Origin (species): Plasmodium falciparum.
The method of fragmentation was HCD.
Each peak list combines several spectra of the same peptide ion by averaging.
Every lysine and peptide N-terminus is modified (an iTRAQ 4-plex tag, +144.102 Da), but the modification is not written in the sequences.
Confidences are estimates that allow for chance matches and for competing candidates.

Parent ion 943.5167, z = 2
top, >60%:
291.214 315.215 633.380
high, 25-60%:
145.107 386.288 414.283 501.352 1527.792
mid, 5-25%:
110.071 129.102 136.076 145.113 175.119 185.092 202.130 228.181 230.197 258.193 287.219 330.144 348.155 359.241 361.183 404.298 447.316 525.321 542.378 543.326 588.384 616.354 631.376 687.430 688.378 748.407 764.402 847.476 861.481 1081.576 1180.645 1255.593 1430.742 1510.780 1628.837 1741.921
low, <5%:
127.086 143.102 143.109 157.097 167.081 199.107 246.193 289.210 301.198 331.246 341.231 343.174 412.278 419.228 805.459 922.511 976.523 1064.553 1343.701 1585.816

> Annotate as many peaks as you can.
ion	m/z
y1	291.214
y2	447.316
y4	633.380
y5	748.407
y6	847.476
y8	1081.576
y9	1180.645
y10	1343.701
y11	1430.742
y12	1527.792
y12++	764.402
y13	1628.837
b1	258.193
b2	359.241
b4	543.326
b6	805.459
y4-NH3	616.354
y8-NH3	1064.553
b2-H2O	341.231
b4-H2O	525.321
b5-H2O	688.378
a1	230.197
a2	331.246
int PS-CO	157.097
int PS-H2O	167.081
int PS	185.092
int TP	199.107
int PSY-H2O	330.144
int GER	343.174
int PSY	348.155
imm Y	136.076
whole tag	145.107

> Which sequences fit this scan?
ITPSYVSFVDGERK
ID confidence: very strong
Also possible: none close

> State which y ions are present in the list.
y1, y2, y4, y5, y6, y8, y9, y10, y11, y12 and y13.

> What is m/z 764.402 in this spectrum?
The annotation at m/z 764.402 is y12++, which stands for the last 12 residues (PSYVSFVDGERK), charge 2+.